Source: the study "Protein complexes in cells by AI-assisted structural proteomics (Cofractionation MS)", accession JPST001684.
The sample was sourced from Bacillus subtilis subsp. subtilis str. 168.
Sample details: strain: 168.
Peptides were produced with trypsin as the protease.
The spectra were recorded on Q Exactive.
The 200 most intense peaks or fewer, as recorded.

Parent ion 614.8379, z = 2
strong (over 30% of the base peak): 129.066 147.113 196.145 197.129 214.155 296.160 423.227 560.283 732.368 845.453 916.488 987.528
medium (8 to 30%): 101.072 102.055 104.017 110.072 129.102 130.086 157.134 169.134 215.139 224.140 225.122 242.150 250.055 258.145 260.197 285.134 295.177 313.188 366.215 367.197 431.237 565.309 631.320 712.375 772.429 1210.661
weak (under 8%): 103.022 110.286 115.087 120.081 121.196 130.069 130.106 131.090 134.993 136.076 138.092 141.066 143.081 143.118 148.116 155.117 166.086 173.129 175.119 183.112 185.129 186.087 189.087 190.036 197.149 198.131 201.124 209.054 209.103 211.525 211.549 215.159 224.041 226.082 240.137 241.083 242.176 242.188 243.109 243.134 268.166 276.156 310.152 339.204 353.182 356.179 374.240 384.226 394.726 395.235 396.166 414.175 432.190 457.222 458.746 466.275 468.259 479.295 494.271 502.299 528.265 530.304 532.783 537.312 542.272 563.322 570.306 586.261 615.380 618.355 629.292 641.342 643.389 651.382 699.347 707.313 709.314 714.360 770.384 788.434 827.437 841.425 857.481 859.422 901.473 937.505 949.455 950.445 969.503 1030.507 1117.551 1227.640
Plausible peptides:
1. QIAALTAHFEK: 99%
Modifications: none; Molecular formula: C56H89N15O16; Calculated mass: 1227.6612 Da; Precursor error: +0.1 ppm; Intensity explained: 67%; Bond coverage: 9 of 10; Protein match: Putative NAD(P)H nitroreductase YdgI (ydgI, P96707); Precursor neutral mass: 1227.661 Da; Order not shown by the fragments: Q1-I2
Peak labels: 147.11 y1, 276.16 y2, 423.23 y3, 560.28 y4, 631.32 y5, 732.37 y6, 845.45 y7, 916.49 y8, 458.75 y8^2, 987.53 y9, 494.27 y9^2, 242.15 b2, 313.19 b3, 384.23 b4, 129.10 y1-H2O, 130.09 y1-NH3, 258.15 y2-H2O, 542.27 y4-H2O, 714.36 y6-H2O, 827.44 y7-H2O, 224.14 b2-H2O, 225.12 b2-NH3, 295.18 b3-H2O, 296.16 b3-NH3, 366.22 b4-H2O, 367.20 b4-NH3, 479.30 b5-H2O, 651.38 b7-H2O, 788.43 b8-H2O, 394.73 b8-H2O^2, 468.26 b9-H2O^2, 532.78 b10-H2O^2, 101.07 a1, 214.16 a2, 115.09 internal-AA-CO, 143.08 internal-AA, 157.13 internal-IA-CO, 185.13 internal-IA, 197.13 internal-LT-H2O, 209.10 internal-AH, 215.14 internal-LT, 285.13 internal-HF, 310.15 internal-TAH, 396.17 internal-HFE-H2O, 414.18 internal-HFE, 457.22 internal-TAHF, 102.06 immonium E, 110.07 immonium H, 120.08 immonium F, 130.11 y1-H2O+i, 131.09 y1-NH3+i, 148.12 y1+i, 198.13 internal-LT-H2O+i, 215.16 a2+i